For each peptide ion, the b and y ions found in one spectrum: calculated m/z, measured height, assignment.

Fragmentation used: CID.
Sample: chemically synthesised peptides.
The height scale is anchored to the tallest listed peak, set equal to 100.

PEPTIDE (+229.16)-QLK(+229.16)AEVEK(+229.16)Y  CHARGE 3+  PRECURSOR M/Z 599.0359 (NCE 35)
358.2288;27 (b1+),
384.2287;2 (y4++),
414.7890;37 (b3++),
450.3076;32 (b4++),
471.3128;19 (b2+),
514.8289;100 (b5++),
539.3391;48 (y2+),
564.3631;36 (b6++),
628.8843;54 (b7++),
662.8975;36 (y7++),
668.3817;28 (y3+),
719.4395;82 (y8++),
767.4501;47 (y4+),
828.5707;3 (b3+),
896.4927;10 (y5+),
899.6078;3 (b4+),
967.5298;21 (y6+),
1028.6505;5 (b5+),
1127.7189;4 (b6+),
1256.7615;3 (b7+)

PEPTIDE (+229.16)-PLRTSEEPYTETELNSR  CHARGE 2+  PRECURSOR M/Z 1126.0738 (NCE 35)
376.1939;28 (y3+),
440.3070;11 (b2+),
489.2780;22 (y4+),
556.7646;11 (y9++),
570.3165;11 (b8++),
596.4081;11 (b3+),
618.3206;6 (y5+),
697.4558;11 (b4+),
702.3721;11 (b10++),
719.3682;33 (y6+),
734.3336;17 (y12++),
766.8933;22 (b11++),
784.4879;11 (b5+),
817.4172;11 (b12++),
828.3734;11 (y14++),
848.4108;11 (y7+),
881.9385;33 (b13++),
913.5305;39 (b6+),
938.4805;22 (b14++),
949.4585;22 (y8+),
962.9660;11 (y16++),
995.5020;33 (b15++),
1039.0179;44 (b16++),
1042.5730;72 (b7+),
1209.5746;100 (y10+),
1338.6172;39 (y11+),
1403.7368;11 (b10+),
1532.7794;39 (b11+),
1554.6918;17 (y13+),
1633.8270;6 (b12+),
1655.7395;22 (y14+),
1762.8696;28 (b13+),
1811.8406;6 (y15+),
1875.9537;22 (b14+)

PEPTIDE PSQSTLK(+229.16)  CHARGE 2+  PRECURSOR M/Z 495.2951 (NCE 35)
185.0921;4 (b2+),
313.1506;22 (b3+),
376.2757;100 (y1+),
400.1827;19 (b4+),
403.2527;21 (y5++),
446.7687;18 (y6++),
489.3598;51 (y2+),
501.2303;1 (b5+),
590.4075;38 (y3+),
614.3144;18 (b6+),
677.4395;69 (y4+),
805.4981;16 (y5+),
892.5301;10 (y6+)

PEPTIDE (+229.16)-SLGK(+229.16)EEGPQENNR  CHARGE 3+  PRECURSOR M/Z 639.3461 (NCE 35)
289.1619;4 (y2+),
317.2022;6 (b1+),
379.1830;1 (y6++),
403.2048;16 (y3+),
407.6937;1 (y7++),
422.7865;7 (b4++),
430.2863;5 (b2+),
472.2150;1 (y8++),
487.3078;40 (b3+),
532.2474;5 (y4+),
536.7363;1 (y9++),
551.8290;100 (b6++),
580.3398;44 (b7++),
628.8661;20 (b8++),
660.3060;4 (y5+),
692.8954;16 (b9++),
715.3653;4 (y10++),
743.8760;20 (y11++),
757.3588;62 (y6+),
800.4180;20 (y12++),
814.3802;51 (y7+),
844.5657;29 (b4+),
871.4597;34 (b12++),
943.4228;10 (y8+),
1072.4653;4 (y9+),
1102.6509;4 (b6+)

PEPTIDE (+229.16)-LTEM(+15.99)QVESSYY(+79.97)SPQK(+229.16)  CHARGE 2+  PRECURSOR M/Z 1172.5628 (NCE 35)
343.2543;6 (b1+),
376.2757;35 (y1+),
444.3019;13 (b2+),
504.3343;8 (y2+),
573.3445;41 (b3+),
601.3871;92 (y3+),
688.4191;64 (y4+),
699.3130;2 (y9++),
720.3799;11 (b4+),
812.8765;4 (y11++),
848.4385;26 (b5+),
886.3942;2 (y12++),
931.4488;45 (y5+),
947.5070;51 (b6+),
1001.4393;3 (y14++),
1076.5496;95 (b7+),
1094.5121;60 (y6+),
1163.5815;21 (b8+),
1181.5441;29 (y7+),
1250.6135;33 (b9+),
1268.5762;100 (y8+),
1397.6188;23 (y9+),
1413.6769;13 (b10+),
1496.6871;30 (y10+),
1624.7457;1 (y11+),
1656.7065;31 (b11+),
1743.7386;15 (b12+),
1771.7811;12 (y12+),
1840.7914;2 (b13+),
1900.8237;3 (y13+),
1968.8500;16 (b14+)